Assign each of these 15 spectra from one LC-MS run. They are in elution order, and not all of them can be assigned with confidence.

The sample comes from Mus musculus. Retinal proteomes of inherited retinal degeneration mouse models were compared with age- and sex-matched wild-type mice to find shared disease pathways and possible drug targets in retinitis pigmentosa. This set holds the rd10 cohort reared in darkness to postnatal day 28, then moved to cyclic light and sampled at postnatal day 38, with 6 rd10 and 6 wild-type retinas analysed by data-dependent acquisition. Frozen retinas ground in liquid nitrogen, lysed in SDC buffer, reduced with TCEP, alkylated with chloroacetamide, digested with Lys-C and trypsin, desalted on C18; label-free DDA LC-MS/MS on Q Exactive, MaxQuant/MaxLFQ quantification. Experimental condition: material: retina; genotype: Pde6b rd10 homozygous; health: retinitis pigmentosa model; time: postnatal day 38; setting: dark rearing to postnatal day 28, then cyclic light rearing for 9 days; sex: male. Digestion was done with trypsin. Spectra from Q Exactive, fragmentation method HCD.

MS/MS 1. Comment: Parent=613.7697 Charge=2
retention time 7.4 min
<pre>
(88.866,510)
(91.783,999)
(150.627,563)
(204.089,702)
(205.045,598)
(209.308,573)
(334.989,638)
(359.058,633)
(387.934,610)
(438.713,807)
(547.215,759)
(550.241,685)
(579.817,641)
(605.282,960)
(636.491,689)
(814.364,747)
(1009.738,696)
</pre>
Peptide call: IGEC(+57.02)SSHGHSR
Posterior probability: 60%
Observed mass: 1225.525 Da
Labelled peaks: 547.22 (b5)

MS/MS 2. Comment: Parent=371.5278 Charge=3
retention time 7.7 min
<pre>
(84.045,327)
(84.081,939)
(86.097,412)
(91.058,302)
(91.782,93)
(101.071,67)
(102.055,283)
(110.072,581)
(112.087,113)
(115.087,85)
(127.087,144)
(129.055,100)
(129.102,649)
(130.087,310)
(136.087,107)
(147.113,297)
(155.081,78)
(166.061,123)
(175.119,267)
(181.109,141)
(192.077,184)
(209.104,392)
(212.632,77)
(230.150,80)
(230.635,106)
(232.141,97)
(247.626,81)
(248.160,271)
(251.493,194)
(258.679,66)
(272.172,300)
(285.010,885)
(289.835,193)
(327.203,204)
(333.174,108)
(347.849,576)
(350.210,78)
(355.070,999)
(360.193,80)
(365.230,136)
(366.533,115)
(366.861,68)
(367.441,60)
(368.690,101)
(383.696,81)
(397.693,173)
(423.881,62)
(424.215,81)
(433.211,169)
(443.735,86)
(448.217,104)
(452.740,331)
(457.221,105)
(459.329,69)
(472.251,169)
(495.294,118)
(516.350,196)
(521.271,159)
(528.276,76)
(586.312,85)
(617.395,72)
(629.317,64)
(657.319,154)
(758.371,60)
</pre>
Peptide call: AHERLEETK
Posterior probability: 99%
Precursor mass error: -0.6 ppm
Share of listed intensity explained: 48%
Bonds covered: 6 of 8
Source protein: MAGUK p55 subfamily member 2 (Mpp2, Q9WV34)
Observed mass: 1111.562 Da
Labelled peaks: 147.11 (y1) | 248.16 (y2) | 452.74 (y7(2+)) | 521.27 (y8(2+)) | 347.85 (y8(3+)) | 209.10 (b2) | 247.63 (b4(2+)) | 368.69 (b6(2+)) | 433.21 (b7(2+)) | 129.10 (y1-H2O) | 130.09 (y1-NH3) | 230.15 (y2-H2O) | 443.74 (y7-H2O(2+)) | 181.11 (a2) | 528.28 (ERLE internal) | 84.05 (immonium E-H2O) | 84.08 (immonium K-NH3) | 86.10 (immonium L/I) | 102.06 (immonium E) | 110.07 (immonium H) | 112.09 (immonium R-NH3)

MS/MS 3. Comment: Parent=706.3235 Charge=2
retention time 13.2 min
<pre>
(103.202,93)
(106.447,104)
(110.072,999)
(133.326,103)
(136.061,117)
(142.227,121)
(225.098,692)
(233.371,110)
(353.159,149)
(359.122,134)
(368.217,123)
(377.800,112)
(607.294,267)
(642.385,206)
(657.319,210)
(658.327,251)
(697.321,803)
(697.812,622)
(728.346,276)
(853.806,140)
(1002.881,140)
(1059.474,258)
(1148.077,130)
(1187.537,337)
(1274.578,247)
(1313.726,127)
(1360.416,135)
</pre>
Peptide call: HSQTTEAPQC(+57.02)PR
Posterior probability: 90%
Precursor mass error: +1.0 ppm
Share of listed intensity explained: 66%
Bonds covered: 5 of 11
Source protein: Collagen IV NC1 domain-containing protein (Col4a5, Q8BNS7)
Observed mass: 1410.632 Da
Labelled peaks: 657.32 (y5) | 728.35 (y6) | 1059.47 (y9) | 1187.54 (y10) | 1274.58 (y11) | 225.10 (b2) | 353.16 (b3) | 697.32 (precursor-H2O(2+)) | 697.81 (precursor-NH3(2+)) | 110.07 (immonium H)

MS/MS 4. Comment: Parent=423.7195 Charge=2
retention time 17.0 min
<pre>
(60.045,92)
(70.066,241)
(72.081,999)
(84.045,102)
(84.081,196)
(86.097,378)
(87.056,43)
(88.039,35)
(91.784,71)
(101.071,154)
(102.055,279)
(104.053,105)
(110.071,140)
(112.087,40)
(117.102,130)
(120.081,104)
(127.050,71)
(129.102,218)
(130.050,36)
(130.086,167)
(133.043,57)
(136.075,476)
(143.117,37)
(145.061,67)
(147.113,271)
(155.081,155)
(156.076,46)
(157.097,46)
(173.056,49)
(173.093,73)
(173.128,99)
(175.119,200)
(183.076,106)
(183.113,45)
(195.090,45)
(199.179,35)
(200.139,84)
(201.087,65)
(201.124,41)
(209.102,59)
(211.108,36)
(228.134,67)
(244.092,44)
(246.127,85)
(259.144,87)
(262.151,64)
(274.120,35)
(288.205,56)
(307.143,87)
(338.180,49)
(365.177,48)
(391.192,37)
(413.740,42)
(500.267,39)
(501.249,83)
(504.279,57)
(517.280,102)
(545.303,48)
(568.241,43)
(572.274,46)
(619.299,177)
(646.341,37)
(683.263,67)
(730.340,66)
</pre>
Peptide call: VQDLESR
Posterior probability: 85%
Precursor mass error: +0.2 ppm
Share of listed intensity explained: 41%
Bonds covered: 5 of 6
Source protein: PTB domain-containing engulfment adapter protein 1 (Gulp1, Q8K2A1)
Observed mass: 845.424 Da
Labelled peaks: 175.12 (y1) | 262.15 (y2) | 391.19 (y3) | 504.28 (y4) | 619.30 (y5) | 228.13 (b2) | 730.34 (y6-NH3) | 365.18 (y6-H2O(2+)) | 211.11 (b2-NH3) | 200.14 (a2) | 60.05 (immonium S) | 72.08 (immonium V) | 84.05 (immonium E-H2O) | 86.10 (immonium L/I) | 88.04 (immonium D) | 101.07 (immonium Q) | 102.06 (immonium E) | 112.09 (immonium R-NH3)

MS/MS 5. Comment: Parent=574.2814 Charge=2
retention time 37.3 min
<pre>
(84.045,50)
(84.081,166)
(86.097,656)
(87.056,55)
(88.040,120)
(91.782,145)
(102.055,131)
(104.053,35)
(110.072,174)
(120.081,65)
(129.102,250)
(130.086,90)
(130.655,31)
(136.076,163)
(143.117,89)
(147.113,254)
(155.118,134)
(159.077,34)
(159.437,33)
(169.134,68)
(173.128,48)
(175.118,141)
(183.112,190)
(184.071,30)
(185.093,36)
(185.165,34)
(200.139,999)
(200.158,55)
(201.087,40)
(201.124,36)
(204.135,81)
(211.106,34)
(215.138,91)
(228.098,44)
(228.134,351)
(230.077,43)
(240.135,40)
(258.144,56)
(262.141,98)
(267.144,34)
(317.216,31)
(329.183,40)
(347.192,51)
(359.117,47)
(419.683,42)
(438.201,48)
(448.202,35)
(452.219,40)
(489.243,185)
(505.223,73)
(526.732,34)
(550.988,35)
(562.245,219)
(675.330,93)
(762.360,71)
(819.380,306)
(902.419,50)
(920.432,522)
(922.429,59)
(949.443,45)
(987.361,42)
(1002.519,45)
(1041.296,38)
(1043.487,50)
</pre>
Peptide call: NLTGSLGGGEDK
Posterior probability: 99%
Precursor mass error: -3.0 ppm
Share of listed intensity explained: 70%
Bonds covered: 9 of 11
Source protein: Complexin-3 (Cplx3, Q8R1B5)
Observed mass: 1146.548 Da
Labelled peaks: 147.11 (y1) | 262.14 (y2) | 448.20 (y4) | 505.22 (y5) | 562.25 (y6) | 675.33 (y7) | 762.36 (y8) | 819.38 (y9) | 920.43 (y10) | 228.13 (b2) | 329.18 (b3) | 129.10 (y1-H2O) | 130.09 (y1-NH3) | 902.42 (y10-H2O) | 211.11 (b2-NH3) | 87.06 (a1) | 200.14 (a2) | 159.08 (TG internal) | 173.13 (SL-CO internal) | 183.11 (SL-H2O internal) | 201.12 (SL internal) | 215.14 (LT internal) | 240.14 (GSL-H2O internal) | 258.14 (GSL internal) | 359.12 (GGED internal) | 84.05 (immonium E-H2O) | 84.08 (immonium K-NH3) | 86.10 (immonium L/I) | 88.04 (immonium D) | 102.06 (immonium E)

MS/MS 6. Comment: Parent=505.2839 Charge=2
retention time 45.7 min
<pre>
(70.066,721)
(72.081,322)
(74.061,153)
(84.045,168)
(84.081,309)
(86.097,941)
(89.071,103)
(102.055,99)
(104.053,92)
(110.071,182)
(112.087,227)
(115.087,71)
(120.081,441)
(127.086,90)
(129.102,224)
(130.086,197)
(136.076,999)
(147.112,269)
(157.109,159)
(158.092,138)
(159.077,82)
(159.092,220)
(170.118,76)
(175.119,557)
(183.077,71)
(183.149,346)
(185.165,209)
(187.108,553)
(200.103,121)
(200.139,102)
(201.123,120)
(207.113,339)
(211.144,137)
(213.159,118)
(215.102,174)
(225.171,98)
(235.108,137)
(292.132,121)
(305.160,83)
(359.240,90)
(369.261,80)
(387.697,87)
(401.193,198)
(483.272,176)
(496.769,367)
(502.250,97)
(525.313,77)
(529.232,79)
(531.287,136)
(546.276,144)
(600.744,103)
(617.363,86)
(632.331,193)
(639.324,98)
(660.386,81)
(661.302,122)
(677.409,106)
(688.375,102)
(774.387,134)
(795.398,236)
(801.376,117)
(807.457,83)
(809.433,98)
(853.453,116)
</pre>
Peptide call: RLTPGYFR
Posterior probability: 99%
Precursor mass error: +2.7 ppm
Share of listed intensity explained: 41%
Bonds covered: 5 of 7
Source protein: Zfp593 opposite strand (Zfp593os, A0A0U1RNU5)
Observed mass: 1008.553 Da
Labelled peaks: 175.12 (y1) | 639.32 (y5) | 853.45 (y7) | 525.31 (b5) | 688.38 (b6) | 157.11 (y1-H2O) | 158.09 (y1-NH3) | 305.16 (y2-NH3) | 496.77 (precursor-NH3(2+)) | 70.07 (immonium P) | 74.06 (immonium T) | 86.10 (immonium L/I) | 112.09 (immonium R-NH3) | 120.08 (immonium F) | 136.08 (immonium Y)

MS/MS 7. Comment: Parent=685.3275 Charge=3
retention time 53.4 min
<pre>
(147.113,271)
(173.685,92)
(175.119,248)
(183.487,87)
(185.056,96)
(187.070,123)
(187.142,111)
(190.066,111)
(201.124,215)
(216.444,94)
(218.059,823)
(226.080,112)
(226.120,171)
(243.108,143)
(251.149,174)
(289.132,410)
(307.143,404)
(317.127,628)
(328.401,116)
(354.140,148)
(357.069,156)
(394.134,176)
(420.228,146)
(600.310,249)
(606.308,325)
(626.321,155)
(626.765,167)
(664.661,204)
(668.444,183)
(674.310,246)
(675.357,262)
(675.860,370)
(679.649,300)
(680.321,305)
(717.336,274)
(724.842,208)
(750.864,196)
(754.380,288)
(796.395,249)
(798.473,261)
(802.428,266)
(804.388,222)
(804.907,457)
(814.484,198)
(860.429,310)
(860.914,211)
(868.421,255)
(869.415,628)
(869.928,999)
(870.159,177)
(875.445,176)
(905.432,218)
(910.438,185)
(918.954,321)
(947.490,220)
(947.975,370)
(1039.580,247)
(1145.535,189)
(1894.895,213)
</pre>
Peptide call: C(+57.02)GVETSNNRPHPVWLC(+57.02)K
Posterior probability: 99%
Precursor mass error: -0.7 ppm
Share of listed intensity explained: 38%
Bonds covered: 9 of 16
Source protein: Rabphilin-3A (Rph3a, P47708)
Observed mass: 2052.961 Da
Labelled peaks: 147.11 (y1) | 307.14 (y2) | 420.23 (y3) | 606.31 (y4) | 802.43 (y6) | 754.38 (y12(2+)) | 804.91 (y13(2+)) | 918.95 (y15(2+)) | 218.06 (b2) | 317.13 (b3) | 724.84 (b13(2+)) | 796.40 (y13-NH3(2+)) | 860.43 (y14-H2O(2+)) | 860.91 (y14-NH3(2+)) | 190.07 (a2) | 289.13 (a3) | 679.65 (precursor-NH3(3+))

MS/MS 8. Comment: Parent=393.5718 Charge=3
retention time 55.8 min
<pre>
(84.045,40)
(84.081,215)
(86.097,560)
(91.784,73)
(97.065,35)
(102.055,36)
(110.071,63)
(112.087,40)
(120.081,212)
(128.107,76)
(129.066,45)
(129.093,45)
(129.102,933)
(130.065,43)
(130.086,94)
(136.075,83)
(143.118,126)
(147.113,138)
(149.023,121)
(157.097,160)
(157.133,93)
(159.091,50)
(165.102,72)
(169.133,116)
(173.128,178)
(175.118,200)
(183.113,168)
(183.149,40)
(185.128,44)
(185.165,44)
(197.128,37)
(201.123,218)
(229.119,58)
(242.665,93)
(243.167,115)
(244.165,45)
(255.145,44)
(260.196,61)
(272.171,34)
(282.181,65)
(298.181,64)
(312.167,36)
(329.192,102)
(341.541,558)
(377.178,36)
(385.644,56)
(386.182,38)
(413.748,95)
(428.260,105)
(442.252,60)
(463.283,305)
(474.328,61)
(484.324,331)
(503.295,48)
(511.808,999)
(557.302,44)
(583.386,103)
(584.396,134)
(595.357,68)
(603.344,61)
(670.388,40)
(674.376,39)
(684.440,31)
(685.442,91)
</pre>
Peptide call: GVPVRLEVGPR
Posterior probability: 99%
Precursor mass error: +0.4 ppm
Share of listed intensity explained: 59%
Bonds covered: 9 of 10
Source protein: Bifunctional glutamate/proline--tRNA ligase (Eprs1, Q8CGC7)
Observed mass: 1177.694 Da
Labelled peaks: 175.12 (y1) | 272.17 (y2) | 329.19 (y3) | 165.10 (y3(2+)) | 428.26 (y4) | 557.30 (y5) | 670.39 (y6) | 413.75 (y7(2+)) | 463.28 (y8(2+)) | 511.81 (y9(2+)) | 341.54 (y9(3+)) | 157.10 (b2) | 255.15 (y2-NH3) | 312.17 (y3-NH3) | 503.30 (y9-NH3(2+)) | 129.10 (a2) | 169.13 (VP-CO internal) | 197.13 (VP internal) | 201.12 (EV-CO internal) | 229.12 (EV internal) | 595.36 (PVRLE internal) | 84.05 (immonium E-H2O) | 86.10 (immonium L/I) | 102.06 (immonium E) | 112.09 (immonium R-NH3)

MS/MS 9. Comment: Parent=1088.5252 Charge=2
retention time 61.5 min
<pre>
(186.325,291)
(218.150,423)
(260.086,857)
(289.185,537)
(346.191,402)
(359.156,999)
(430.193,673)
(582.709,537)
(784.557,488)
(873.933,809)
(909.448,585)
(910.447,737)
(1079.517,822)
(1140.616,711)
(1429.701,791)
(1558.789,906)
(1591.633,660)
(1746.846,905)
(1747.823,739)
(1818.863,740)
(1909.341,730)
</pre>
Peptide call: DSGVASTEDSSSSHITAAALAAK
Posterior probability: 90%
Precursor mass error: +3.1 ppm
Share of listed intensity explained: 63%
Bonds covered: 8 of 22
Source protein: Gephyrin (Gphn, Q8BUV3)
Observed mass: 2175.036 Da
Labelled peaks: 218.15 (y2) | 289.19 (y3) | 1140.62 (y12) | 1429.70 (y15) | 1558.79 (y16) | 1746.85 (y18) | 873.93 (y18(2+)) | 909.45 (y19(2+)) | 260.09 (b3) | 359.16 (b4) | 430.19 (b5) | 1079.52 (precursor-H2O(2+))

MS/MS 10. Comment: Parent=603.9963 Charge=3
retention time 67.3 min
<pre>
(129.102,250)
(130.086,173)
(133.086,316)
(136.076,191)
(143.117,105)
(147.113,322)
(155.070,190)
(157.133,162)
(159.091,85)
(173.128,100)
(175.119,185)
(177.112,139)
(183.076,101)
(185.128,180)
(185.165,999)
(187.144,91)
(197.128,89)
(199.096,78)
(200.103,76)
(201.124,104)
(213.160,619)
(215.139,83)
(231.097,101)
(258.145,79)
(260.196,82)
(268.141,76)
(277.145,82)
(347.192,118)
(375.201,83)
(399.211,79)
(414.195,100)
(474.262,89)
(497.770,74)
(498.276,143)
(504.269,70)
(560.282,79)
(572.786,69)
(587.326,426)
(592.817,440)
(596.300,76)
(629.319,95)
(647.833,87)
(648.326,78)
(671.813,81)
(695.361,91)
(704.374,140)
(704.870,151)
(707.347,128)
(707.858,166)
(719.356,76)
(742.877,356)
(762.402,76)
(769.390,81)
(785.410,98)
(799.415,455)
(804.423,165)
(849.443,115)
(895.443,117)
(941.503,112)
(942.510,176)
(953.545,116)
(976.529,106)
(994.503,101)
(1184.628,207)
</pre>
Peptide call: IVLANDPDADRLAVAEK
Posterior probability: 90%
Precursor mass error: +2.1 ppm
Share of listed intensity explained: 40%
Bonds covered: 6 of 16
Source protein: Phosphopentomutase (Pgm2, Q7TSV4)
Observed mass: 1808.967 Da
Labelled peaks: 147.11 (y1) | 347.19 (y3) | 1184.63 (y11) | 592.82 (y11(2+)) | 707.35 (y13(2+)) | 742.88 (y14(2+)) | 799.42 (y15(2+)) | 213.16 (b2) | 129.10 (y1-H2O) | 130.09 (y1-NH3) | 258.15 (y2-H2O) | 185.17 (a2)

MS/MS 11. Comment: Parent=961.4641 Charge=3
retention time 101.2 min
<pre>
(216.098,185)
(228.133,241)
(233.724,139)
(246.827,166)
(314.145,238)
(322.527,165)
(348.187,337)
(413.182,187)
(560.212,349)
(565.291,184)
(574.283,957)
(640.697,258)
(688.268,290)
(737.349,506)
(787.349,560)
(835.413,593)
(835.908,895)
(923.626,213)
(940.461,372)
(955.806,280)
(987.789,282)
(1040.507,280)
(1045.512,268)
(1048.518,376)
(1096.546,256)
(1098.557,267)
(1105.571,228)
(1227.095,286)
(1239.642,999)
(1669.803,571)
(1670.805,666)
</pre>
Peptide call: M(+15.99)PWEQVQGQLPALQDTGHLYPESGGK
Posterior probability: 90%
Precursor mass error: -0.0 ppm
Share of listed intensity explained: 61%
Bonds covered: 7 of 25
Observed mass: 2881.370 Da
Labelled peaks: 348.19 (y4) | 574.28 (y6) | 737.35 (y7) | 1669.80 (y16) | 835.41 (y16(2+)) | 1048.52 (y20(2+)) | 560.21 (b4) | 688.27 (b5) | 787.35 (b6) | 955.81 (precursor-NH3(3+)) | 228.13 (QV internal) | 314.15 (QGQ internal) | 413.18 (PWE internal) | 835.91 (y16(2+) M+1) | 1670.81 (y16 M+1)

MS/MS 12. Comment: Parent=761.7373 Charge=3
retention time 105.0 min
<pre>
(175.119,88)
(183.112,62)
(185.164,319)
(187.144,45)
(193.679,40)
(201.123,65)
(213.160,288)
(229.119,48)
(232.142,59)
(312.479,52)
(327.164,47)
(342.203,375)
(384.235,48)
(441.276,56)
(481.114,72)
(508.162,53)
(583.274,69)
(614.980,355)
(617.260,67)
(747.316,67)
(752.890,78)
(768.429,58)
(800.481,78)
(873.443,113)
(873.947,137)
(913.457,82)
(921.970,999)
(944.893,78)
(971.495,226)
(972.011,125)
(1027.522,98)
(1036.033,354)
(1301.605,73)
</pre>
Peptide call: VLEVPPIVYLRQEQEEEGR
Posterior probability: 90%
Precursor mass error: -0.3 ppm
Share of listed intensity explained: 71%
Bonds covered: 7 of 18
Source protein: Cytosolic acyl coenzyme A thioester hydrolase (Acot7, Q91V12)
Observed mass: 2282.190 Da
Labelled peaks: 175.12 (y1) | 232.14 (y2) | 747.32 (y6) | 873.44 (y14(2+)) | 921.97 (y15(2+)) | 971.50 (y16(2+)) | 1036.03 (y17(2+)) | 213.16 (b2) | 342.20 (b3) | 441.28 (b4) | 913.46 (y15-NH3(2+)) | 1027.52 (y17-NH3(2+)) | 185.16 (a2) | 201.12 (EV-CO internal) | 229.12 (EV internal) | 873.95 (y14(2+) M+1)

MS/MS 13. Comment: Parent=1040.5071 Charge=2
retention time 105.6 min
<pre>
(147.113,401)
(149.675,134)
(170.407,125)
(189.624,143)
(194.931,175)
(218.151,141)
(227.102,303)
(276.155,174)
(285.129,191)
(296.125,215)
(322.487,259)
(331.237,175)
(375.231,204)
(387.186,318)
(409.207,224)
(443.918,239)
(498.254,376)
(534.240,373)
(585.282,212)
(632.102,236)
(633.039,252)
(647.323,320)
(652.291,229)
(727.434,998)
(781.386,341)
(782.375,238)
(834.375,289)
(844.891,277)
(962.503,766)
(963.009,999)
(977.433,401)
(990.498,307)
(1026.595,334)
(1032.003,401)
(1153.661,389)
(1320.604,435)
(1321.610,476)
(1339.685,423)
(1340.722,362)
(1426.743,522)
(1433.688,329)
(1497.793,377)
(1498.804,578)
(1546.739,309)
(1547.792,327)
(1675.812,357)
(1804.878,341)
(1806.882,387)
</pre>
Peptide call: RFEETGQELTELLEEEK
Posterior probability: 99%
Precursor mass error: -0.6 ppm
Share of listed intensity explained: 25%
Bonds covered: 8 of 16
Source protein: ADP-ribosylation factor-like protein 3 (Arl3, Q9WUL7)
Observed mass: 2079.000 Da
Labelled peaks: 147.11 (y1) | 276.16 (y2) | 534.24 (y4) | 647.32 (y5) | 990.50 (y8) | 977.43 (b8) | 1320.60 (b11) | 1433.69 (b12) | 1675.81 (b14) | 387.19 (y3-H2O) | 652.29 (b11-NH3(2+)) | 1321.61 (b11 M+1)
Looks chimeric with: GVPESLASGEGAGAGLPALDLAK [z=2] - 218.15 (y2) | 727.43 (y7) | 1153.66 (y13) | 1426.74 (y16) | 1497.79 (y17)

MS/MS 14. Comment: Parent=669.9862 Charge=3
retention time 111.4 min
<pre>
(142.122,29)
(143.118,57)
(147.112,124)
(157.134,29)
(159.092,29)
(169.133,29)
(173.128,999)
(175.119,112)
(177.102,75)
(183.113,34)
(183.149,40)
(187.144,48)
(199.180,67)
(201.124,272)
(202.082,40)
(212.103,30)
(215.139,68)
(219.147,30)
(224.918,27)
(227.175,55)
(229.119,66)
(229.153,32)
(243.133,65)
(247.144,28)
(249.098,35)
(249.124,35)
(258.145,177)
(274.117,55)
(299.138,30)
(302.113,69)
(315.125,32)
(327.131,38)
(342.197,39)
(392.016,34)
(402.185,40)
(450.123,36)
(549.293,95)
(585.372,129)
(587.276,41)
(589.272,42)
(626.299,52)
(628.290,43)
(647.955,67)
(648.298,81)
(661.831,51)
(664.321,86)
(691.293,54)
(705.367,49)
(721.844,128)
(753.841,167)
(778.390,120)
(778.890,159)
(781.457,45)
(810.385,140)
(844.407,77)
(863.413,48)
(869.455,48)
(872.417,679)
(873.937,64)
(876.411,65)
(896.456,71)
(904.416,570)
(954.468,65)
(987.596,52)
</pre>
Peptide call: TVGMLSNMISFYDM(+15.99)ARR
Posterior probability: 85%
Precursor mass error: -0.4 ppm
Share of listed intensity explained: 60%
Bonds covered: 7 of 16
Source protein: V-type proton ATPase catalytic subunit A (Atp6v1a, P50516)
Observed mass: 2006.937 Da
Labelled peaks: 175.12 (y1) | 549.29 (y4) | 664.32 (y5) | 753.84 (y12(2+)) | 810.39 (y13(2+)) | 904.42 (y15(2+)) | 201.12 (b2) | 258.15 (b3) | 721.84 (y12-CH4SO(2+)) | 778.39 (y13-CH4SO(2+)) | 872.42 (y15-CH4SO(2+)) | 183.11 (b2-H2O) | 173.13 (a2) | 202.08 (SN internal) | 778.89 (y13-CH4SO(2+) M+1)

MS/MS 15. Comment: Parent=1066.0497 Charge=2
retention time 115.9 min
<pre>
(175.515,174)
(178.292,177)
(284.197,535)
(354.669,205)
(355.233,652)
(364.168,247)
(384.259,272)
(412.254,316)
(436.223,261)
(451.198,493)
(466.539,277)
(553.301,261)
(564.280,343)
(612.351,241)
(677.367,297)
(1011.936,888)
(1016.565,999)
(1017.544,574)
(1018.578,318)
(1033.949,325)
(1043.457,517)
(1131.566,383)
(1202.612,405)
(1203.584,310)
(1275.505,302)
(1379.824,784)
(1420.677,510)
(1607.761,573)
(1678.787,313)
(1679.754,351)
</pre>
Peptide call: GILAVAWSMADPELLLSC(+57.02)GK
Posterior probability: 90%
Precursor mass error: -0.2 ppm
Share of listed intensity explained: 31%
Bonds covered: 9 of 19
Source protein: Protein transport protein Sec31A (Sec31a, Q3UPL0)
Observed mass: 2130.085 Da
Labelled peaks: 364.17 (y3) | 451.20 (y4) | 564.28 (y5) | 677.37 (y6) | 1131.57 (y10) | 1202.61 (y11) | 1420.68 (y13) | 284.20 (b3) | 355.23 (b4)